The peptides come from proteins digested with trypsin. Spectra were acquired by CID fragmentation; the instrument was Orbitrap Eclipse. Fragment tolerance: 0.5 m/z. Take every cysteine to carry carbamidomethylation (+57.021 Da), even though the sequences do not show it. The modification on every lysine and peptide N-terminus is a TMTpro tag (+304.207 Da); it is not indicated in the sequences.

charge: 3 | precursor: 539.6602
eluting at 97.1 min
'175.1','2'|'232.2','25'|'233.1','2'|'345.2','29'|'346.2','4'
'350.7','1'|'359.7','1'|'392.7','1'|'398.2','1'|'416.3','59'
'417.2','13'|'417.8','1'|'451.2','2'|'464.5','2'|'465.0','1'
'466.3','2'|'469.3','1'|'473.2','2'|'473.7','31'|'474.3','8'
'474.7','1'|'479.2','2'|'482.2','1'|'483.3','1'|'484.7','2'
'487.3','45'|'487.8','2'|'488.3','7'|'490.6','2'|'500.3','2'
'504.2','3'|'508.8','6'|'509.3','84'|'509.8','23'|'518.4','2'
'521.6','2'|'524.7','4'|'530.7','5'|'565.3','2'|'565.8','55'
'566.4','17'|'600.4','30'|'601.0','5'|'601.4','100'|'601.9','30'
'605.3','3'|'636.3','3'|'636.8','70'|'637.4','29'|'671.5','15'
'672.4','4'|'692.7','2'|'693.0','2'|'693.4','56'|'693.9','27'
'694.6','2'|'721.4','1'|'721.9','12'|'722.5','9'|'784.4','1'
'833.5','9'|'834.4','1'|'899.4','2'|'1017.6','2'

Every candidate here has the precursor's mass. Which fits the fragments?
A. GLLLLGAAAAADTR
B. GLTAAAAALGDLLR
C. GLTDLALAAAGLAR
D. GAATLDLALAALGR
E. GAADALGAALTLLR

D
Matched ions (b and y): 1 for A, 3 for B, 5 for C, 14 for D and 4 for E.

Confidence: 99%
Explained peaks: 175.1 (y1), 232.2 (y2), 345.2 (y3), 416.3 (y4), 487.3 (y5), 600.4 (y6), 671.5 (y7), 504.2 (b3), 605.3 (b4), 833.5 (b6), 473.7 (b7 2+), 1017.6 (b8), 509.3 (b8 2+), 565.8 (b9 2+), 601.4 (b10 2+), 636.8 (b11 2+), 693.4 (b12 2+), 721.9 (b13 2+), 500.3 (b8-H2O 2+), 417.2 (y4 iso1), 672.4 (y7 iso1), 834.4 (b6 iso1)